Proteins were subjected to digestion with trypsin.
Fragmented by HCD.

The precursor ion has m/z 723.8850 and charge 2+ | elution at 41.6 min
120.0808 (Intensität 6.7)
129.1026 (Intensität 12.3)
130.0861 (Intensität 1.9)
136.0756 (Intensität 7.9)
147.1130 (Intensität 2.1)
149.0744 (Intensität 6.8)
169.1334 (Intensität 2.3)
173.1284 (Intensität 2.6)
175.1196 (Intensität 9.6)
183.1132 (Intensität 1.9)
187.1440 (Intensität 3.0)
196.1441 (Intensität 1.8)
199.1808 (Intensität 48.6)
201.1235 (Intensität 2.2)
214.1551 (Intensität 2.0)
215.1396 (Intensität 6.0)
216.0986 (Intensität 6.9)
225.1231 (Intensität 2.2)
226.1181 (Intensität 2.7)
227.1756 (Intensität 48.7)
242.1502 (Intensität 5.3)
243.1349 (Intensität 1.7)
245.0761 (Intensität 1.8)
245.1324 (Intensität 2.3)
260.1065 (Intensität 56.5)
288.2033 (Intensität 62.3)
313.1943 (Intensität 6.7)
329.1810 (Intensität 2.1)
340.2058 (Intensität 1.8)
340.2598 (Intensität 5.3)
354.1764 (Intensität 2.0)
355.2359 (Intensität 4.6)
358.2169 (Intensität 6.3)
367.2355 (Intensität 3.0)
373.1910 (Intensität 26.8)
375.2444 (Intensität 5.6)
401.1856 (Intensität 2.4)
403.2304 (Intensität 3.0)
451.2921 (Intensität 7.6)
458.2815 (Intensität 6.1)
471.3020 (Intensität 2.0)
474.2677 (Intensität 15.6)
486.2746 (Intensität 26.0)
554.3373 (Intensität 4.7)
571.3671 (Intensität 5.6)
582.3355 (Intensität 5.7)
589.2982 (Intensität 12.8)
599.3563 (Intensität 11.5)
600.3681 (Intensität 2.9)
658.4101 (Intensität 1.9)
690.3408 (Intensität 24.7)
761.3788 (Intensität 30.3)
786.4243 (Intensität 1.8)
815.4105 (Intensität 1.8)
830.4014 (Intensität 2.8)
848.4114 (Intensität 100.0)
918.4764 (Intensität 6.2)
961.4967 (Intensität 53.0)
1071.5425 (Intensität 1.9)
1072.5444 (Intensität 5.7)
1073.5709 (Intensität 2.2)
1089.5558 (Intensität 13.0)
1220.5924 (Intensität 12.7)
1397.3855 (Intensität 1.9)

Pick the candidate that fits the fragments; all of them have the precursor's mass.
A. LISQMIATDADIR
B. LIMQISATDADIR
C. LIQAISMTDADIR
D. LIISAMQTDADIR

B, which is LIMQISATDADIR. Count the b and y ions that match: 9 for A, 15 for B, 9 for C and 9 for D.

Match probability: 99%
Fragment ions:
- 848.41: y8
- 288.20: y2
- 260.11: int. MQ
- 961.50: y9
- 227.18: b2
- 199.18: a2
- 761.38: y7
- 373.19: int. IMQ
- 486.27: b4
- 690.34: y6
- 474.27: y4
- 1089.56: y10
- 589.30: y5
- 1220.59: y11
- 599.36: b5
- 175.12: y1
- 358.22: b3
- 458.28: a4
- 582.34: b5-NH3
- 571.37: a5
- 242.15: int. QI
- 403.23: y3
- 830.40: y8-H2O
- 173.13: int. IS-CO
- 245.13: int. IM
- 201.12: int. IS
- 329.18: int. QIS
- 214.16: int. QI-CO
- 183.11: int. IS-H2O
- 1071.54: y10-H2O
- 340.21: b3-H2O